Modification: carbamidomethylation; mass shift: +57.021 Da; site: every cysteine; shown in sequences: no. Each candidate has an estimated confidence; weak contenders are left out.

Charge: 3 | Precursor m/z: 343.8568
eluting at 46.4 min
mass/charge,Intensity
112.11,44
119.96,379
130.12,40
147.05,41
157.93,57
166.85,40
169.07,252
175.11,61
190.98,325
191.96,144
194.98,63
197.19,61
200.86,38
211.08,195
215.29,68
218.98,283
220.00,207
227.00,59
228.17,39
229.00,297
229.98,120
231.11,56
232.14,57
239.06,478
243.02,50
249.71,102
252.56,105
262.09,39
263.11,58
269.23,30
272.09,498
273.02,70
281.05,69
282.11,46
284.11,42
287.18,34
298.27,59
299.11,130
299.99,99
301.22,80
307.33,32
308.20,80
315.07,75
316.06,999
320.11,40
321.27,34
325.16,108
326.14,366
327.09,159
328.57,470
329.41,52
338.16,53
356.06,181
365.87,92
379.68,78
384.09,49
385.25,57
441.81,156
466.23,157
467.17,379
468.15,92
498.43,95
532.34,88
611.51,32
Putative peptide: FDRLPEPR
Posterior probability: 99%
Modifications: none
Chemical formula: C46H72N14O13
Bond coverage: 5 of 7
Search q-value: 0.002
Protein: tRNA-2-methylthio-N(6)-dimethylallyladenosine synthase (miaB, P0AEI3)
Protein positions: 136-143
Taxon: Escherichia coli
Observed mass: 1028.549 Da
Order not fixed by the main ion series: R3-L4, P5-E6
Identified fragments: 175.11 is y1 +R, 272.09 is y2 +P, 498.43 is y4 +PE, 249.71 is y4^2+, 441.81 is y7^2+ +DRL, 263.11 is b2 +FD, 532.34 is b4 +RL, 119.96 is imm F

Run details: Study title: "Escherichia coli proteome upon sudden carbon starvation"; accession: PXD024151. The sample derives from Escherichia coli. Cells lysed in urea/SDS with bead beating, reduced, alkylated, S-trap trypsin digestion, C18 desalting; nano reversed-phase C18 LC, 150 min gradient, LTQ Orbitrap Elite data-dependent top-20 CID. Sample conditions: material: cells. The proteins were cleaved with trypsin. Precursors were fragmented using CID; instrument: LTQ Orbitrap Elite. The fragment scans are low resolution (about ±0.5 m/z).